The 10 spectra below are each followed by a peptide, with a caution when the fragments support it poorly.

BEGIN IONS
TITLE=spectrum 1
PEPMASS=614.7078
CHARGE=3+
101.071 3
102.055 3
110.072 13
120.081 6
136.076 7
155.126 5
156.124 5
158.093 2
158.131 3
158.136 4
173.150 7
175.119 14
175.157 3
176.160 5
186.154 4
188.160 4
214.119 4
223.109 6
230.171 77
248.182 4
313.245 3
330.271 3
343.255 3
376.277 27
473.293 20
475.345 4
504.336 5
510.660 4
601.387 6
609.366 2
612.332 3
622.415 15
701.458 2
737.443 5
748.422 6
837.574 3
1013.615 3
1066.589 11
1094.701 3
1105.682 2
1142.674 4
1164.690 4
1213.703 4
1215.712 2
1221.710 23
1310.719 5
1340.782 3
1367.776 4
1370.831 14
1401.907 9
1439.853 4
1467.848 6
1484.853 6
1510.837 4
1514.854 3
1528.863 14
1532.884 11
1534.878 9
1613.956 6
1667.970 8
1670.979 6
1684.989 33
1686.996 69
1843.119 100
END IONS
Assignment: K(tmt)DFQK(tmt)DFVK(tmt) (moderate) or (tmt)-KDFQK(tmt)DFVK(tmt) (very weak)
Protein match: General transcription factor II-I (GTF2I, P78347)
Fragment ions for the leading candidate: 230.171 [intact tag] | 376.277 [y1] | 473.293 [b2] | 622.415 [y3] | 1484.853 [y8] | 748.422 [b4] | 120.081 [immonium F] | 737.443 [y4] | 1367.776 [b7] | 475.345 [y2] | 1094.701 [y5] | 330.271 [a1] | 101.071 [immonium Q] | 1105.682 [b5]

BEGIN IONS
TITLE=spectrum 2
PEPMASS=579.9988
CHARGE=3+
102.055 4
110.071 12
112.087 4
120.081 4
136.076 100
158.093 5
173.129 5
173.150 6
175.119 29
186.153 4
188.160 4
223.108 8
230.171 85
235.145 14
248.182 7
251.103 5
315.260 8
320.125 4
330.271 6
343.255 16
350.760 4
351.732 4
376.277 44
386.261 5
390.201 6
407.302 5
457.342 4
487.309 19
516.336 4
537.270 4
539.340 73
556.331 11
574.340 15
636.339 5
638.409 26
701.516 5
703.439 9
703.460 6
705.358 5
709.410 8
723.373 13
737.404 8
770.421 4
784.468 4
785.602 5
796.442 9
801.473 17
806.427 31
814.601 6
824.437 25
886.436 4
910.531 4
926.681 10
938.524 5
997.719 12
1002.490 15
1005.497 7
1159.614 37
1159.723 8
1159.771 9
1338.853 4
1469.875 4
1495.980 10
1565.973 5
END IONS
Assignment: K(tmt)ESYSIYVYK(tmt) (very strong)
Calculated mass: 1736.9755 Da; Error: -0.5 ppm; Order not shown by the fragments: K1-E2
Fragment ions: 136.076 [immonium Y] | 230.171 [intact tag] | 539.340 [y2] | 376.277 [y1] | 806.427 [b5-H2O] | 638.409 [y3] | 824.437 [b5] | 487.309 [b2] | 801.473 [y4] | 574.340 [b3] | 556.331 [b3-H2O] | 796.442 [a5] | 223.108 [internal SY-CO] | 709.410 [a4] | 737.404 [b4] | 330.271 [a1] | 251.103 [internal SY] | 102.055 [immonium E]

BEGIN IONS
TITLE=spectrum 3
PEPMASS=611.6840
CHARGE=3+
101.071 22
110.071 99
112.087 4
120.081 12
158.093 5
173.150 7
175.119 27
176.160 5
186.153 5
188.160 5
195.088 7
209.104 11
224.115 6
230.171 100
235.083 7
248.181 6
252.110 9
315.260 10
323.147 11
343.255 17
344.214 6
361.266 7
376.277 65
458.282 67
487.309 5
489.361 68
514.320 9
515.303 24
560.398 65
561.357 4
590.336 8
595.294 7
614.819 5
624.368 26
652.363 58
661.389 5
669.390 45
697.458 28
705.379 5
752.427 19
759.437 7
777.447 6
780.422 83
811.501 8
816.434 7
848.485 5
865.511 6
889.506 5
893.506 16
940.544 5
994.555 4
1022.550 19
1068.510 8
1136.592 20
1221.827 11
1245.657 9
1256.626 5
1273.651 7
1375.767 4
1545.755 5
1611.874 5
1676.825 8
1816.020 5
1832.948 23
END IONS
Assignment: (tmt)-LN(deam)GHQLENHALK(tmt) (very strong)
Calculated mass: 1832.0310 Da; Error: -0.5 ppm; Protein match: Insulin-like growth factor 2 mRNA-binding protein 1 (IGF2BP1, Q9NZI8); Order not shown by the fragments: none
Fragment ions: 230.171 [intact tag] | 110.071 [immonium H] | 780.422 [b5] | 489.361 [y2] | 458.282 [b2] | 560.398 [y3] | 376.277 [y1] | 652.363 [b4] | 697.458 [y4] | 624.368 [a4] | 515.303 [b3] | 101.071 [immonium Q] | 1136.592 [b8] | 1022.550 [b7] | 752.427 [a5] | 343.255 [b1] | 893.506 [b6] | 323.147 [internal GHQ] | 209.104 [internal HA] | 315.260 [a1] | 252.110 [internal NH] | 1245.657 [a9] | 811.501 [y5] | 195.088 [internal GH] | 1273.651 [b9] | 865.511 [a6] | 224.115 [internal NH-CO] | 1256.626 [b9-NH3] | 487.309 [a3] | 940.544 [y6] | 994.555 [a7] | 1375.767 [y10]

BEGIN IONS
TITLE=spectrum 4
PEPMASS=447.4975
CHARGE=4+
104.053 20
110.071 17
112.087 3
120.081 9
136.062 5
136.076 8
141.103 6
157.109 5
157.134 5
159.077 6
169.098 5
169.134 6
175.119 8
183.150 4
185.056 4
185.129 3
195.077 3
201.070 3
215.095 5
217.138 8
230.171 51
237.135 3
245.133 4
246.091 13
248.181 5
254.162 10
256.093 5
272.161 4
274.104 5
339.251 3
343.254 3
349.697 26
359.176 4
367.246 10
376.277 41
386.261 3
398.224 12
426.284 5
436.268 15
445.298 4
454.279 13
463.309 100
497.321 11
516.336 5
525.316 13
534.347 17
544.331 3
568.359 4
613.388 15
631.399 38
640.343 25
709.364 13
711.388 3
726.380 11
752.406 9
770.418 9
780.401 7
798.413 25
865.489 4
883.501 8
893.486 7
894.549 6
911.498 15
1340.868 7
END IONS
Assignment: RPISADSAIMNPASK(tmt) (very strong)
Calculated mass: 1785.9610 Da; Error: -0.1 ppm; Protein match: Clathrin heavy chain 1 (CLTC, Q00610); Order not shown by the fragments: R1-P2, S7-A8, M10-N11
Fragment ions: 463.309 [y2] | 230.171 [intact tag] | 376.277 [y1] | 631.399 [y4] | 640.343 [b6] | 798.413 [b8] | 104.053 [immonium M] | 534.347 [y3] | 911.498 [b9] | 436.268 [b4-H2O] | 613.388 [y4-H2O] | 454.279 [b4] | 525.316 [b5] | 709.364 [b7-H2O] | 246.091 [internal MN] | 497.321 [a5] | 254.162 [b2] | 367.246 [b3] | 770.418 [a8] | 217.138 [internal IM-CO] | 883.501 [a9] | 175.119 [b3-H2O 2+] | 780.401 [b8-H2O] | 893.486 [b9-H2O] | 141.103 [internal PA-CO] | 159.077 [internal SA] | 516.336 [y3-H2O] | 274.104 [internal SAD] | 157.134 [internal AI-CO] | 256.093 [internal SAD-H2O] | 169.098 [internal PA] | 426.284 [a4] | 359.176 [internal IMN] | 245.133 [internal IM] | 272.161 [internal ISA] | 445.298 [y2-H2O] | 237.135 [b2-NH3] | 185.129 [internal AI] | 339.251 [a3] | 112.087 [immonium R-NH3]

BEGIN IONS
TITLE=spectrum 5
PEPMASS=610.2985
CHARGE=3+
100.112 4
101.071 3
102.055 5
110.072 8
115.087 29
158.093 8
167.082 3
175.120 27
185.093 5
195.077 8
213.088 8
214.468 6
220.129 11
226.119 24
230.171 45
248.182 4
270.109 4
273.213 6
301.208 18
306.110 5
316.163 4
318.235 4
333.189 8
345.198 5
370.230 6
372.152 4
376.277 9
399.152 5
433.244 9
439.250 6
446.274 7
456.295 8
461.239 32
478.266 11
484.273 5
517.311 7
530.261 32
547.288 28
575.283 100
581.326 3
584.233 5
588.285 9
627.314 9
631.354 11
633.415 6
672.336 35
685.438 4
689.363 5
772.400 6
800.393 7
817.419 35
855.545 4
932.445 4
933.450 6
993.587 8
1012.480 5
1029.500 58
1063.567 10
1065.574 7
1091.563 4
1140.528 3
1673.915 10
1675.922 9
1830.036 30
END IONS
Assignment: (tmt)-AC(cam)NPQPN(deam)GENAISAR (very strong)
Calculated mass: 1827.8737 Da; Error: +0.0 ppm; Protein match: Putative phospholipase B-like 2 (PLBD2, Q8NHP8); Order not shown by the fragments: G8-E9, S13-A14
Fragment ions: 575.283 [b3] | 1029.500 [y10] | 230.171 [intact tag] | 817.419 [y8] | 672.336 [b4] | 461.239 [b2] | 547.288 [a3] | 175.120 [y1] | 226.119 [internal PQ] | 301.208 [b1] | 631.354 [y6] | 433.244 [a2] | 333.189 [y3] | 213.088 [internal PN(deam)] | 158.093 [y1-NH3] | 800.393 [b5] | 446.274 [y4] | 517.311 [y5] | 273.213 [a1] | 772.400 [a5] | 102.055 [immonium E] | 1012.480 [b7] | 584.233 [internal PN(deam)GENA] | 399.152 [internal PN(deam)GE] | 185.093 [internal PN(deam)-CO] | 372.152 [internal GENA] | 316.163 [y3-NH3] | 270.109 [internal PN(deam)G] | 932.445 [y9] | 101.071 [immonium Q] | 1140.528 [y11-NH3]

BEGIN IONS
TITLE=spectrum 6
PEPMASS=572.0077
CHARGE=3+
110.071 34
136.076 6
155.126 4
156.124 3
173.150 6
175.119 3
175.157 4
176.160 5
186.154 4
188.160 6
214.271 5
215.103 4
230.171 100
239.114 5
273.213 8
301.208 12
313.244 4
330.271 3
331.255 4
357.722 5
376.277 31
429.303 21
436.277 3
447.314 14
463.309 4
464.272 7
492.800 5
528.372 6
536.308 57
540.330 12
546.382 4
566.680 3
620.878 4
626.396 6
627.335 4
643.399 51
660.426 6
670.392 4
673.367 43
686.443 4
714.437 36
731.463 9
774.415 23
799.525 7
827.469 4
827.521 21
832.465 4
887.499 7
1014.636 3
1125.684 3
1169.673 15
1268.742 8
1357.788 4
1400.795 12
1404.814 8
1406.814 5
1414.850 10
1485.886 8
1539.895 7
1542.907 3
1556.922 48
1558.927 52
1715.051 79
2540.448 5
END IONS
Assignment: K(tmt)AVDALLTHC(cam)K(tmt) (very strong)
Calculated mass: 1713.0013 Da; Error: -0.0 ppm; Protein match: Ribosomal L1 domain-containing protein 1 (RSL1D1, O76021); Order not shown by the fragments: K1-A2
Fragment ions: 230.171 [intact tag] | 536.308 [y2] | 643.399 [b4] | 673.367 [y3] | 714.437 [b5] | 110.071 [immonium H] | 376.277 [y1] | 774.415 [y4] | 827.521 [b6] | 429.303 [b2] | 799.525 [a6] | 887.499 [y5] | 528.372 [b3] | 357.722 [b5 2+] | 686.443 [a5] | 330.271 [a1]

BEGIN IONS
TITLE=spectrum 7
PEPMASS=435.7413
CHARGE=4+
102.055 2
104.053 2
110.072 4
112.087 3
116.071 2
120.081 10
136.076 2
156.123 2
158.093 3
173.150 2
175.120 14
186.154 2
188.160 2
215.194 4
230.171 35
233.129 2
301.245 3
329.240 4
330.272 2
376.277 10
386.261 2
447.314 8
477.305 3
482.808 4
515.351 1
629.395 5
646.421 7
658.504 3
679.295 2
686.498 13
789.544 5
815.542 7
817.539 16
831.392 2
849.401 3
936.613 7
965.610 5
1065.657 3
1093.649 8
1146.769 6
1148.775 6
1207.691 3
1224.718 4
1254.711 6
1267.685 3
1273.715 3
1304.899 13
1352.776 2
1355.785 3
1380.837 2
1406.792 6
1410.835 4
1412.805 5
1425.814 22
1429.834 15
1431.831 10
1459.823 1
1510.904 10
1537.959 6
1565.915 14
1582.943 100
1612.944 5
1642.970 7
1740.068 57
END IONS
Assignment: EHFQHVAAPYIAK(tmt) (weak)
Fragment ions: 230.171 [intact tag] | 376.277 [y1] | 120.081 [immonium F] | 447.314 [y2] | 110.072 [immonium H] | 849.401 [b7] | 102.055 [a1] | 136.076 [immonium Y] | 679.295 [b5] | 831.392 [b7-H2O]

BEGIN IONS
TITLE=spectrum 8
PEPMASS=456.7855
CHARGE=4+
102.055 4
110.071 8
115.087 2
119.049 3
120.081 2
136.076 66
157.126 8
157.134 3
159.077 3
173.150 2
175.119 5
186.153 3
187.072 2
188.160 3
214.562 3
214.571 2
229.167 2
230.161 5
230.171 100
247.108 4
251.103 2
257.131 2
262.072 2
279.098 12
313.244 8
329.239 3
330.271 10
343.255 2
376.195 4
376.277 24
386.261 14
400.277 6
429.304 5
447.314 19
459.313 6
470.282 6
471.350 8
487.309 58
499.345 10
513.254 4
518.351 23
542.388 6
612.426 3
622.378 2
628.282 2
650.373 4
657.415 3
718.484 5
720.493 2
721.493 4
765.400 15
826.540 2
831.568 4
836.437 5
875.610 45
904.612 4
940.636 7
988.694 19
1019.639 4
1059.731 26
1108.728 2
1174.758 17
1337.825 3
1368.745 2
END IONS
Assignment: (tmt)-KEYDALK(tmt)AAK(tmt) (moderate) or K(tmt)EYDALK(tmt)AAK(tmt) (very weak)
Protein match: Leucine-rich repeat-containing protein 59 (LRRC59, Q96AG4)
Fragment ions for the leading candidate: 230.171 [intact tag] | 136.076 [immonium Y] | 487.309 [b2] | 875.610 [y4] | 1059.731 [y6] | 376.277 [y1] | 518.351 [y3] | 988.694 [y5] | 447.314 [y2] | 1174.758 [y7] | 765.400 [b4] | 279.098 [internal YD] | 330.271 [a1] | 471.350 [internal LK(tmt)] | 542.388 [internal ALK(tmt)] | 459.313 [a2] | 470.282 [b2-NH3] | 429.304 [y2-H2O] | 836.437 [b5] | 650.373 [b3] | 102.055 [immonium E] | 159.077 [internal DA-CO] | 657.415 [internal DALK(tmt)] | 1337.825 [y8] | 187.072 [internal DA] | 251.103 [internal YD-CO] | 622.378 [a3]

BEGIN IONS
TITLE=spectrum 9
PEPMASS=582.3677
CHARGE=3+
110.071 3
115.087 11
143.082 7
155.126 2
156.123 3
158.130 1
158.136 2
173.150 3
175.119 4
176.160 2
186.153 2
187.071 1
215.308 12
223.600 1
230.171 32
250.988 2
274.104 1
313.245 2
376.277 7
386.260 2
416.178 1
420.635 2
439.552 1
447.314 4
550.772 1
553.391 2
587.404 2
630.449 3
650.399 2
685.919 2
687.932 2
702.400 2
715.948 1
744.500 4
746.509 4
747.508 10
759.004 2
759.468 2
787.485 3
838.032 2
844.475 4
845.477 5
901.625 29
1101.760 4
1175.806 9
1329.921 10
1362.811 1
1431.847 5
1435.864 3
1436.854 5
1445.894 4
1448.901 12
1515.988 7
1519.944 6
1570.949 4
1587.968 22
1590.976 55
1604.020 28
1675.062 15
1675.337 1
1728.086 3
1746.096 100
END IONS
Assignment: AASGEAK(tmt)PK(tmt)AK(tmt) (very strong)
Calculated mass: 1744.0816 Da; Error: -0.2 ppm; Order not shown by the fragments: G4-E5, A6-K7, P8-K9
Fragment ions: 230.171 [intact tag] | 901.625 [y4] | 115.087 [a2] | 1329.921 [y6] | 143.082 [b2] | 1515.988 [y8] | 376.277 [y1] | 844.475 [b7] | 447.314 [y2] | 416.178 [b5]

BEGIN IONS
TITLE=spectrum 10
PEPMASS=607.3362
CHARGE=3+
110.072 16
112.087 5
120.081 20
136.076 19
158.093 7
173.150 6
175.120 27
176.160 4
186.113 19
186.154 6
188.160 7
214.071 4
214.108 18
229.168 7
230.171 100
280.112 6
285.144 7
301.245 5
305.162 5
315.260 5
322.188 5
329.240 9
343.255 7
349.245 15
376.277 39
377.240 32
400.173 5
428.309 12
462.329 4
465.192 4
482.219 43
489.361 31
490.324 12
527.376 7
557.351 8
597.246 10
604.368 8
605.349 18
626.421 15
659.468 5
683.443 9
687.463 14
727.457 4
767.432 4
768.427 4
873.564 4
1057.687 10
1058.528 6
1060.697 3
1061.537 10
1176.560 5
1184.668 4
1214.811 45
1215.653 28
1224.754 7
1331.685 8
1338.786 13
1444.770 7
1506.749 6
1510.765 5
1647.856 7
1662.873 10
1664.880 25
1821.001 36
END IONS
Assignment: (tmt)-FINYVK(tmt)N(deam)C(cam)FR (strong)
Calculated mass: 1818.9857 Da; Error: +0.6 ppm; Protein match: Nucleophosmin (NPM1, P06748); Order not shown by the fragments: V5-K6
Fragment ions: 230.171 [intact tag] | 482.219 [y3] | 377.240 [b1] | 175.120 [y1] | 120.081 [immonium F] | 136.076 [immonium Y] | 349.245 [a1] | 1338.786 [b7] | 490.324 [b2] | 597.246 [y4] | 604.368 [b3] | 158.093 [y1-NH3] | 305.162 [y2-NH3] | 322.188 [y2] | 112.087 [immonium R-NH3] | 465.192 [y3-NH3] | 767.432 [b4] | 462.329 [a2]

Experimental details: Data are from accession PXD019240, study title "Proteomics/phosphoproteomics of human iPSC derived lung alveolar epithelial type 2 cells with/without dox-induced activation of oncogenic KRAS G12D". Origin (species): Homo sapiens. Digestion of the proteins employed trypsin. Mass spectrometer: Q Exactive HF-X. Where isotope peaks gave a fragment's charge, it was converted to its singly charged m/z.